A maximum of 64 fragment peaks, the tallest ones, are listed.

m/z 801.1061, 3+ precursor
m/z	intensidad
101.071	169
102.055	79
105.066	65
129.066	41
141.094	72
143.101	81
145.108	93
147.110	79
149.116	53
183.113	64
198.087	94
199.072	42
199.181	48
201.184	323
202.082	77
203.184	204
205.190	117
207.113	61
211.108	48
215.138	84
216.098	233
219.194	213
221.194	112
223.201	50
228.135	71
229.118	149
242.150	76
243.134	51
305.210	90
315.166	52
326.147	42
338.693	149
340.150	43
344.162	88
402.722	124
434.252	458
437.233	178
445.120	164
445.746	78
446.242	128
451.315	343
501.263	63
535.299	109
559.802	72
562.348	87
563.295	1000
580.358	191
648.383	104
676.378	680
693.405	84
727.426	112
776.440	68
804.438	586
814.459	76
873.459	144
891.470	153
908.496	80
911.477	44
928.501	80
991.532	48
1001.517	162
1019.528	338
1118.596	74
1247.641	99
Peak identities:
451.315	y(1)+ +K(+304.21)
580.358	y(2)+ +E
727.426	y(3)+ +F
814.459	y(4)+ +S
928.501	y(5)+ +N
434.252	b(1)+ +(+304.21)-E
563.295	b(2)+ +E
676.378	b(3)+ +L
804.438	b(4)+ +Q
891.470	b(5)+ +S
1019.528	b(6)+ +Q
1118.596	b(7)+ +V
1247.641	b(8)+ +E
562.348	y(2)-H2O+
911.477	y(5)-NH3+
873.459	b(5)-H2O+
1001.517	b(6)-H2O+
535.299	a(2)+
648.383	a(3)+
776.440	a(4)+
991.532	a(6)+
198.087	int. QS-H2O
202.082	int. NS
211.108	int. VE-H2O
215.138	int. EL-CO
216.098	int. QS
228.135	int. QV
229.118	int. VE
242.150	int. LQ
243.134	int. EL
315.166	int. SQV
101.071	imm. Q
102.055	imm. E
305.210	whole tag
Candidates, best first:
1. (+304.21)-EELQSQVELLNSFEK(+304.21): 0.99
Mods: an iTRAQ 8-plex tag on the N-terminus and an iTRAQ 8-plex tag on K15
Calculated mass: 2400.2998 Da
Precursor error: -1.4 ppm
Intensity explained: 67%
Bond coverage: 13 of 14
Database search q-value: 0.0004

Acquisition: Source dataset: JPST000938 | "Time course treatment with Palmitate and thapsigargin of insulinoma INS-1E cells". Material from Rattus rattus was analysed. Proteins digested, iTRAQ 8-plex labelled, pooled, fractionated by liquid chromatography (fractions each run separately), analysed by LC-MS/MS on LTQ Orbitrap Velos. Proteins were subjected to digestion with trypsin. Spectra from LTQ Orbitrap Velos, fragmentation method HCD.